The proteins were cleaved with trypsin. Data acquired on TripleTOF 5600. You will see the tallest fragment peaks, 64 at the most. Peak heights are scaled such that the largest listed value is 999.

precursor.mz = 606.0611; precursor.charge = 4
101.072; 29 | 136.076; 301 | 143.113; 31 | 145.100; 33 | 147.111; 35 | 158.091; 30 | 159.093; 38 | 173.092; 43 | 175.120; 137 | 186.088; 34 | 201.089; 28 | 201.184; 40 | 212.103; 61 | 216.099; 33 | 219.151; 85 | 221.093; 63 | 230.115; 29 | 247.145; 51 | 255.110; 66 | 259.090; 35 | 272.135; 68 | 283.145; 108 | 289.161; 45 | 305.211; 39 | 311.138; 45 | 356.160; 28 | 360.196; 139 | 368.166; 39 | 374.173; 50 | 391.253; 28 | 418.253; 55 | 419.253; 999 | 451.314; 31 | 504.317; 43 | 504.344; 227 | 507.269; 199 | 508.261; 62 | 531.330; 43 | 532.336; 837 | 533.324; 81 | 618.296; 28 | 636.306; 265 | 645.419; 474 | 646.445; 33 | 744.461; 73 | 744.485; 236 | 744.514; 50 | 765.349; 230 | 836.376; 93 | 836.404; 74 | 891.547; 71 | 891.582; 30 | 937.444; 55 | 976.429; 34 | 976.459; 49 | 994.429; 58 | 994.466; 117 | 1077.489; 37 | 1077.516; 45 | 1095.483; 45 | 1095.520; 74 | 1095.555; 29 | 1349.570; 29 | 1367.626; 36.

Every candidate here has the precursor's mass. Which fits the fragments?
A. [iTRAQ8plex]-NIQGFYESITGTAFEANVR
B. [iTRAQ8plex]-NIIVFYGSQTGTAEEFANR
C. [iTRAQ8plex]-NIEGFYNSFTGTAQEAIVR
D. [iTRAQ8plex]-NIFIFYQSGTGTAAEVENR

B fits best. b and y ions that find a matching peak: 3 for A, 16 for B, 3 for C and 4 for D.

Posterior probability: 0.99
Fragment matches: 175.120 is y1, 289.161 is y2, 360.196 is y3, 507.269 is y4, 636.306 is y5, 765.349 is y6, 836.404 is y7, 937.444 is y8, 994.466 is y9, 1095.520 is y10, 1367.626 is y13, 419.253 is b1, 532.336 is b2, 645.419 is b3, 744.485 is b4, 891.547 is b5, 158.091 is y1-NH3, 272.135 is y2-NH3, 618.296 is y5-H2O, 374.173 is y6-H2O++, 976.459 is y9-H2O, 1077.489 is y10-H2O, 504.344 is a2, 173.092 is internal-TA, 186.088 is internal-AN, 216.099 is internal-SQ, 219.151 is internal-VF-CO, 221.093 is internal-YG, 247.145 is internal-VF, 259.090 is internal-EE, 283.145 is internal-FY-CO, 311.138 is internal-FY, 136.076 is imm Y, 305.211 is cleaved tag